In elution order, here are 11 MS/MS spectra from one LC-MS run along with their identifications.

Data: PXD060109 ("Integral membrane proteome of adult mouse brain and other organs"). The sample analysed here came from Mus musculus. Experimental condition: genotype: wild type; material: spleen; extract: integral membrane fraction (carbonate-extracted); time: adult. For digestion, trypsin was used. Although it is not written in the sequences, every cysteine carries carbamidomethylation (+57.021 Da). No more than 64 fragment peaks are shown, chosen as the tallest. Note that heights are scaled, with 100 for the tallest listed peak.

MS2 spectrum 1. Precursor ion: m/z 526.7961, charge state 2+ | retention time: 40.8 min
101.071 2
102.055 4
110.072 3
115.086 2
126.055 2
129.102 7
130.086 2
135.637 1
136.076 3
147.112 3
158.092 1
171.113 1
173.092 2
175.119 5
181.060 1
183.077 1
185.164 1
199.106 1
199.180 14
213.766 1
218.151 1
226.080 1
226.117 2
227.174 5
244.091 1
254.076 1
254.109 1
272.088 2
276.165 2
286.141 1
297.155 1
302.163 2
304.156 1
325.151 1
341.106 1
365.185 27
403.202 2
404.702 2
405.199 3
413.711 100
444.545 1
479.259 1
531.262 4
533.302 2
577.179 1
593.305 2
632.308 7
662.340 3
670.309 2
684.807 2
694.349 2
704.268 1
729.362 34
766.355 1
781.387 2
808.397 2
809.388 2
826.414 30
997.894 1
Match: LLPPTQNNR (99%)
Modifications: none
Precursor mass error: +0.2 ppm
Matched intensity: 76%
Residues whose order the peaks leave open: none
Ions assigned:
imm. Q 101.071
y1-NH3 158.092
int(PT-CO) 171.113
y1 175.119
int(PT) 199.106
a2 199.180
b2 227.174
y6(2+) 365.185
y3 403.202
y7-H2O(2+) 404.702
y7-NH3(2+) 405.199
y7(2+) 413.711
y4 531.262
y5 632.308
y6 729.362
y7-H2O 808.397
y7-NH3 809.388
y7 826.414

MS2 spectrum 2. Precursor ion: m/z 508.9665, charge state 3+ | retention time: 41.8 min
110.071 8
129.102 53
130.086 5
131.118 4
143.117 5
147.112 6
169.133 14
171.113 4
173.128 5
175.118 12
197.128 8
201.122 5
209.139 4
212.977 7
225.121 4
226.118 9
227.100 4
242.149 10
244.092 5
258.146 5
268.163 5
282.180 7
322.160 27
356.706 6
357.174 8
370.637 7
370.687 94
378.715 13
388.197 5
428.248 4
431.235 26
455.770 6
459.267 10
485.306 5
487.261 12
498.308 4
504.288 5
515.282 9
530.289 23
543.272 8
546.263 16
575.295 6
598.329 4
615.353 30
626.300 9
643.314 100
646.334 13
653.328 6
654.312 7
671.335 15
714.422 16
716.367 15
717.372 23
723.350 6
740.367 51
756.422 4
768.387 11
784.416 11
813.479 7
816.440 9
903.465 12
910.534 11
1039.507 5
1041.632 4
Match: RSGSVKPVALPQASK (99%)
Modifications: none
Precursor mass error: -0.5 ppm
Matched intensity: 23%
Residues whose order the peaks leave open: R1-S4, A9-L10, P11-S14
Ions assigned:
y1-H2O 129.102
y1-NH3 130.086
y1 147.112
b7(2+) 356.706
b4 388.197
y9(2+) 455.770
a5 459.267
b5 487.261
b10(2+) 498.308
y5 530.289
b6-NH3 598.329
b6 615.353
y7 714.422
y8 813.479
y9 910.534

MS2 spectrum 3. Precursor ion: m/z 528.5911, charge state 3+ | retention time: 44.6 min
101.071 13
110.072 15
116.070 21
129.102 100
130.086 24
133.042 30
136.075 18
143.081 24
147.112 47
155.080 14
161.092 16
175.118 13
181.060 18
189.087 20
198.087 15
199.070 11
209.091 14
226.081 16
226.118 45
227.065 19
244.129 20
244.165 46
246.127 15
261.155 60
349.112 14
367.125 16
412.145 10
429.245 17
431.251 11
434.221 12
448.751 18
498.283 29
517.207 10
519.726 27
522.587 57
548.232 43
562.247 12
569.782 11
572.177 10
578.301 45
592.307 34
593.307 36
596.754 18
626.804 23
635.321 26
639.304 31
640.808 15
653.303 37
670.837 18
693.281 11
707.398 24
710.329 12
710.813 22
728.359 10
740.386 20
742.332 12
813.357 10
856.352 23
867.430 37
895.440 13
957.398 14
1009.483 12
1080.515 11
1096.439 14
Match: QDANCVRPDGPLNK (99%)
Modifications: only the fixed ones
Precursor mass error: -0.5 ppm
Matched intensity: 54%
Residues whose order the peaks leave open: P8-L12
Ions assigned:
a1 101.071
y1-H2O 129.102
y1-NH3 130.086
imm. C(cam) 133.042
y1 147.112
int(GP) 155.080
b2-H2O 226.081
b2-NH3 227.065
y2-NH3 244.129
y2 261.155
b4-NH3 412.145
y8(2+) 448.751
y9(2+) 498.283
b9-H2O(2+) 519.726
parent-H2O(3+) 522.587
b10-H2O(2+) 548.232
y10-NH3(2+) 569.782
b5-NH3 572.177
y10(2+) 578.301
b11-H2O(2+) 596.754
y11-NH3(2+) 626.804
y11(2+) 635.321
b12-H2O(2+) 653.303
y12(2+) 670.837
b13-H2O(2+) 710.329
b13-NH3(2+) 710.813
y13(2+) 728.359
y7 740.386
b10-NH3 1096.439

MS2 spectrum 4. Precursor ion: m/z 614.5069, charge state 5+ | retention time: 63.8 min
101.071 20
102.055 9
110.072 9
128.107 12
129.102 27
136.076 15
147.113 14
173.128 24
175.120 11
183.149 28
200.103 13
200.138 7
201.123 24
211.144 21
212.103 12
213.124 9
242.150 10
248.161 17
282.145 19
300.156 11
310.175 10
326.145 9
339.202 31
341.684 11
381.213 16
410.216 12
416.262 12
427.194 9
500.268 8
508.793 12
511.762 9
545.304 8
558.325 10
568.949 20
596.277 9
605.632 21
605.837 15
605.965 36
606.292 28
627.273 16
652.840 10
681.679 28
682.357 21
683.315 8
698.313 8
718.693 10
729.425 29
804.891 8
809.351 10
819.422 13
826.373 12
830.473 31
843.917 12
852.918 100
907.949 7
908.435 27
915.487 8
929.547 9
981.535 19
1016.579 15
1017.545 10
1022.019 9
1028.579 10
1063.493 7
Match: VTPNNTAEAQPLQPTSDLKEDHHEIGAR (90%)
Modifications: none
Precursor mass error: +0.7 ppm
Matched intensity: 48%
Residues whose order the peaks leave open: V1-T2, P3-Q10, P11-Q13, P14-D17, L18-K19, E20-D21, I25-A27
Ions assigned:
imm. Q 101.071
imm. E 102.055
imm. H 110.072
a2 173.128
y1 175.120
b2 201.123
int(IGA) 242.150
int(EIG-H2O) 282.145
int(EIG) 300.156
int(PNN) 326.145
int(QPL) 339.202
y6(2+) 341.684
y7(2+) 410.216
y4 416.262
int(TPNN) 427.194
y5 545.304
y15(3+) 568.949
int(PNNTAE) 627.273
y11(2+) 652.840
y18(3+) 681.679
y6 682.357
y7 819.422
y15-H2O(2+) 843.917
y15(2+) 852.918
y16-H2O(2+) 907.949
y16-NH3(2+) 908.435
y18(2+) 1022.019
y9 1063.493

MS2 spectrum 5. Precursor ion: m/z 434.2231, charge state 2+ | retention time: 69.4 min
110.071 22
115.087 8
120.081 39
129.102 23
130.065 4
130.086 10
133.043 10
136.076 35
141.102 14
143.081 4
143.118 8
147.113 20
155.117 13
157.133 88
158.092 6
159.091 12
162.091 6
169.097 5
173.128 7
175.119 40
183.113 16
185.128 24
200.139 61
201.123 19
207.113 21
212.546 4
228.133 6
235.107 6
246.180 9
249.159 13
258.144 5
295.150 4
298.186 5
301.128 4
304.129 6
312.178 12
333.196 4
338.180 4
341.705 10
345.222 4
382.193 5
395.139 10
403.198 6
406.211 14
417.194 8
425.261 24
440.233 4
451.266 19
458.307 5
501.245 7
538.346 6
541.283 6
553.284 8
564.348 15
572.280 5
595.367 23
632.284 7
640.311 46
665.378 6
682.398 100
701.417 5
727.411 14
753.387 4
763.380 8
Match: NISFCVK (99%)
Modifications: only the fixed ones
Precursor mass error: -0.4 ppm
Matched intensity: 27%
Residues whose order the peaks leave open: none
Ions assigned:
imm. F 120.081
y1-H2O 129.102
y1-NH3 130.086
imm. C(cam) 133.043
y1 147.113
a2 200.139
b2 228.133
y2 246.180
int(SFC) 395.139
y3 406.211
y4 553.284
y5 640.311
y6 753.387

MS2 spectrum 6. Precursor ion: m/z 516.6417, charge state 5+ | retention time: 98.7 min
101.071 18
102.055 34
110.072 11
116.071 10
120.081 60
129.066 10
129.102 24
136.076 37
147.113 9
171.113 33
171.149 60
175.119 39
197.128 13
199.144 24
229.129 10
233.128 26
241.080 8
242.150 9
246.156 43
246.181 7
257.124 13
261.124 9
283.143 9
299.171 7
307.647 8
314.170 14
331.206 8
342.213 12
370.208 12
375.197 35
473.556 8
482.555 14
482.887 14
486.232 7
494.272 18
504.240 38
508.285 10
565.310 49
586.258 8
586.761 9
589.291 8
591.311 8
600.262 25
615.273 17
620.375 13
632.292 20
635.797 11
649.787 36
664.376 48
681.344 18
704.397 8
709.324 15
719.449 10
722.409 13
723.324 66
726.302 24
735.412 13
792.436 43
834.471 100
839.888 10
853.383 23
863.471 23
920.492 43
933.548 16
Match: KITDCFHCHVFPYLEQEEAR (90%)
Modifications: only the fixed ones
Precursor mass error: -0.5 ppm
Matched intensity: 40%
Residues whose order the peaks leave open: K1-H9, P12-Y13, L14-E15
Ions assigned:
imm. Q 101.071
imm. E 102.055
imm. H 110.072
imm. F 120.081
imm. Y 136.076
y1 175.119
y2-NH3 229.129
y2 246.156
y5-H2O(2+) 307.647
y3 375.197
b11(3+) 482.555
b11(3+) M+1 482.887
y4-H2O 486.232
y4 504.240
b9(2+) 600.262
y5-NH3 615.273
y5 632.292
b10(2+) 649.787
b11(2+) 723.324
b13(2+) 853.383

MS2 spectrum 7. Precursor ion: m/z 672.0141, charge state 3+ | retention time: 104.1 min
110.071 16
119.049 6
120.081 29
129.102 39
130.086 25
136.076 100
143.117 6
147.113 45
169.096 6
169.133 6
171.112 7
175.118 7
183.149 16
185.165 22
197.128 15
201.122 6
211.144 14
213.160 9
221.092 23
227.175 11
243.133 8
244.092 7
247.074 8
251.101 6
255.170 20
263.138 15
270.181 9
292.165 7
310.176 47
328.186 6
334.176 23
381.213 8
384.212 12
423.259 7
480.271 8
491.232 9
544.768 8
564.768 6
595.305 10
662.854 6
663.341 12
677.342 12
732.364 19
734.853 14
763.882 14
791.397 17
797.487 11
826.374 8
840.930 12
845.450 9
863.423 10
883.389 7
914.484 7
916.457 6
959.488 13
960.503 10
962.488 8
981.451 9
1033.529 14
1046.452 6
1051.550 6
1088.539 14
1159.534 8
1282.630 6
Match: YGIVLDAGSSHTNLYIYK (99%)
Modifications: none
Precursor mass error: -0.1 ppm
Matched intensity: 52%
Residues whose order the peaks leave open: Y1-G2, G8-S10, H11-Y15
Ions assigned:
imm. H 110.071
y1-H2O 129.102
y1-NH3 130.086
imm. Y 136.076
int(GI-CO) 143.117
y1 147.113
int(GI) 171.112
int(IV-CO) 185.165
int(IV) 213.160
b2 221.092
int(DAG) 244.092
int(GIV) 270.181
y2-H2O 292.165
y2 310.176
int(VLD) 328.186
b3 334.176
y3 423.259
y12(2+) 677.342
y13(2+) 734.853
y14(2+) 791.397
y15(2+) 840.930
y8 1051.550
y11 1282.630

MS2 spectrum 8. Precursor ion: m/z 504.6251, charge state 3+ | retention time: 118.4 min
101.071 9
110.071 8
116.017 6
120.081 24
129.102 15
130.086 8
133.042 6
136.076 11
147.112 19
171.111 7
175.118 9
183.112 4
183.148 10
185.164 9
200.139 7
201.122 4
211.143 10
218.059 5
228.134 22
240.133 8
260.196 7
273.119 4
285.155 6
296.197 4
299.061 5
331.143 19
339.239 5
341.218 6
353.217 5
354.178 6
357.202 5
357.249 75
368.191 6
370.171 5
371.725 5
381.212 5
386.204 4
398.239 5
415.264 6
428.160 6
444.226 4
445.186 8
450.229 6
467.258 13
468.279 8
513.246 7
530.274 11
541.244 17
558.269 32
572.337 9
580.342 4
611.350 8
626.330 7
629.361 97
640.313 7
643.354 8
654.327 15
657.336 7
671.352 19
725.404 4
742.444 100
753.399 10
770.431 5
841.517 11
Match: INLGCLVIGSQPLK (99%)
Modifications: only the fixed ones
Precursor mass error: -0.4 ppm
Matched intensity: 77%
Residues whose order the peaks leave open: I1-N2, S10-Q11
Ions assigned:
imm. Q 101.071
y1-H2O 129.102
y1-NH3 130.086
imm. C(cam) 133.042
y1 147.112
int(LG) 171.111
int(PL-CO) 183.148
a2 200.139
int(PL) 211.143
int(GC) 218.059
b2 228.134
y2 260.196
int(GSQ) 273.119
int(NLG) 285.155
int(LGC) 331.143
y3-H2O 339.239
b3 341.218
y3 357.249
int(GSQP) 370.171
y7(2+) 371.725
b4-NH3 381.212
int(IGSQ) 386.204
b4 398.239
int(LGCL) 444.226
int(NLGC) 445.186
y4-NH3 468.279
a5 530.274
b5-NH3 541.244
b5 558.269
y5 572.337
y6-H2O 611.350
y6 629.361
a6 643.354
b6-NH3 654.327
b6 671.352
y7 742.444
b7-NH3 753.399
y8 841.517

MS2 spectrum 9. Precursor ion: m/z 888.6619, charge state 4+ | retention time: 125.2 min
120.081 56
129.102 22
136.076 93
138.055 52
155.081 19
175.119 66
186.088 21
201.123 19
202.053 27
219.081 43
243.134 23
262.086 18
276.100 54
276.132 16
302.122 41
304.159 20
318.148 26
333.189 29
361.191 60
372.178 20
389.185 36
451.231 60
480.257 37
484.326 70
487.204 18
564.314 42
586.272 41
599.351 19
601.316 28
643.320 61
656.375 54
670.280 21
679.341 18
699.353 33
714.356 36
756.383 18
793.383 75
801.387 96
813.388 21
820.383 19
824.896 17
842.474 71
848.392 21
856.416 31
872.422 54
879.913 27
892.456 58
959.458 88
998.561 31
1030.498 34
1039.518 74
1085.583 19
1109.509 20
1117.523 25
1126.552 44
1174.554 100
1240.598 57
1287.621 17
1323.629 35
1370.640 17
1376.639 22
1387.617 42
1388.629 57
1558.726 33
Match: VDIEELGPSNQGEYVCTASNTLGSASASAYFGTR (90%)
Modifications: only the fixed ones
Precursor mass error: +0.8 ppm
Matched intensity: 37%
Residues whose order the peaks leave open: V1-E5, P8-T21, G32-T33
Ions assigned:
imm. F 120.081
imm. Y 136.076
y1 175.119
y3 333.189
int(IEE) 372.178
y4 480.257
int(DIEE) 487.204
b5 586.272
y5 643.320
b6 699.353
y6 714.356
b7 756.383
y7 801.387
y8 872.422
y9 959.458
y10 1030.498
y11 1117.523
y12 1174.554
y13 1287.621

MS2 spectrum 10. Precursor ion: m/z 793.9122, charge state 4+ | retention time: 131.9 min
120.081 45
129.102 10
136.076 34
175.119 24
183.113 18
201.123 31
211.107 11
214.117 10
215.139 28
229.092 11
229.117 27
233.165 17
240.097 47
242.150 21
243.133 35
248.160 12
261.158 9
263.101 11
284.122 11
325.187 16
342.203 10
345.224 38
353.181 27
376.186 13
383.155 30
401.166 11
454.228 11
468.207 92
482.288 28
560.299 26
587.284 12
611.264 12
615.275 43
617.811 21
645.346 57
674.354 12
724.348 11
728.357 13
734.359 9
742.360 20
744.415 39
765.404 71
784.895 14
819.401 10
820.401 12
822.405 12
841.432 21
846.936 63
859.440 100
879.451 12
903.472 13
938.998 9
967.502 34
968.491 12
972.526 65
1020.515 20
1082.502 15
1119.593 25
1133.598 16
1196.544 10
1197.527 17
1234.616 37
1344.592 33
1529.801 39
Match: EVGDVEIVVNNAGAIYPADLLSAKDEEITK (90%)
Modifications: none
Precursor mass error: +0.3 ppm
Matched intensity: 37%
Residues whose order the peaks leave open: E1-V2, G3-D4, V5-I7, V9-A12, P17-L20, S22-K24, D25-I28, T29-K30
Ions assigned:
y1-H2O 129.102
imm. Y 136.076
a2 201.123
b2-H2O 211.107
b2 229.117
int(GAI) 242.150
y2 248.160
int(PAD) 284.122
int(VEI) 342.203
b4-H2O 383.155
b4 401.166
b6-H2O 611.264
y18(3+) 645.346
b7-H2O 724.348
y6 734.359
b7 742.360
y14(2+) 765.404
b8 841.432
y15(2+) 846.936
y16(2+) 903.472
y17(2+) 938.998
y18(2+) 967.502
y9 1020.515
y10 1133.598
y14 1529.801

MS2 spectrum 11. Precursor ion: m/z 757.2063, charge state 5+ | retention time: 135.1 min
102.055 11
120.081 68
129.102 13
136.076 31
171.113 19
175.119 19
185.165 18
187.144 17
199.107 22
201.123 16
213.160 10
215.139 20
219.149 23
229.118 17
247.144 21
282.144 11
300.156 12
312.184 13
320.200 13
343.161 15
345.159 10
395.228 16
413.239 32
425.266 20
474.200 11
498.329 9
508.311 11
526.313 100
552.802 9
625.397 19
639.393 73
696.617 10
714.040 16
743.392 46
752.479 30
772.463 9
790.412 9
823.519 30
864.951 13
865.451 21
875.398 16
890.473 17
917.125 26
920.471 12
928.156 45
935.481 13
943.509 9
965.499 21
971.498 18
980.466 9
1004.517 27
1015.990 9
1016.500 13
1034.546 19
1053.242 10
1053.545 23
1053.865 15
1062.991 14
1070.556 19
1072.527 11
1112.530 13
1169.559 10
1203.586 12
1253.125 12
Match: TPTLIVFVEPQGGHQGILDCRVDSEPLAILTLHR (90%)
Modifications: only the fixed ones
Precursor mass error: -0.9 ppm
Matched intensity: 52%
Residues whose order the peaks leave open: T1-P2, I5-V6, V8-E9, P10-D19, C20-E25, P26-L27, L30-T31
Ions assigned:
imm. E 102.055
imm. F 120.081
a2 171.113
y1 175.119
int(IV-CO) 185.165
int(TL-CO) 187.144
b2 199.107
int(VE-CO) 201.123
int(IV) 213.160
int(TL) 215.139
int(VF-CO) 219.149
int(VE) 229.118
int(VF) 247.144
b3-H2O 282.144
b3 300.156
y2 312.184
y5(2+) 320.200
b4-H2O 395.228
b4 413.239
y3 425.266
b5-H2O 508.311
b6 625.397
y5 639.393
y6 752.479
b7 772.463
y7 823.519
y15(2+) 890.473
b25(3+) 917.125
y25(3+) 928.156